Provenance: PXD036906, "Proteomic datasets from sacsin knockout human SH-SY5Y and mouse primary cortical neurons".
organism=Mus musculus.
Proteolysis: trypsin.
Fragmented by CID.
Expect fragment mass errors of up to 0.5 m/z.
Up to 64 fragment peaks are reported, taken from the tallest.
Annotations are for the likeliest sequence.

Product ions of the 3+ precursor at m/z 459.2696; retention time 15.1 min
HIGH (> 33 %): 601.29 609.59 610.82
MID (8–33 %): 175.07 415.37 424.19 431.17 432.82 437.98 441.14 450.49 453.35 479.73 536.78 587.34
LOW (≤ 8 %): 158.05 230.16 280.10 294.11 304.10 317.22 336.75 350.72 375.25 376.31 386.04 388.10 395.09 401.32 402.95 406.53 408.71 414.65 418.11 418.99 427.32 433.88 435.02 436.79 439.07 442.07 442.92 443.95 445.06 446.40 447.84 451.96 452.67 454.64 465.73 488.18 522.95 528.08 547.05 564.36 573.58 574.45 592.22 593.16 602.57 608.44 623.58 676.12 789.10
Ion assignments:
- 175.07: y(1)+
- 418.11: y(3)+
- 547.05: y(4)+
- 676.12: y(5)+
- 587.34: b(1)+
- 415.37: b(3)++
- 479.73: b(4)++
- 536.78: b(5)++
- 601.29: b(6)++
- 158.05: y(1)-NH3+
- 453.35: precursor-H2O+++
- 418.99: y(3)+ isotope
Shortlist:
#1 (tmt)-K(tmt)IEENER (firm, 99%)
PTMs: a TMT 6/10/11-plex tag on the N-terminus and a TMT 6/10/11-plex tag on K1
Calculated mass: 1374.7873 Da
Explained intensity: 42%
Protein's organism: Mus musculus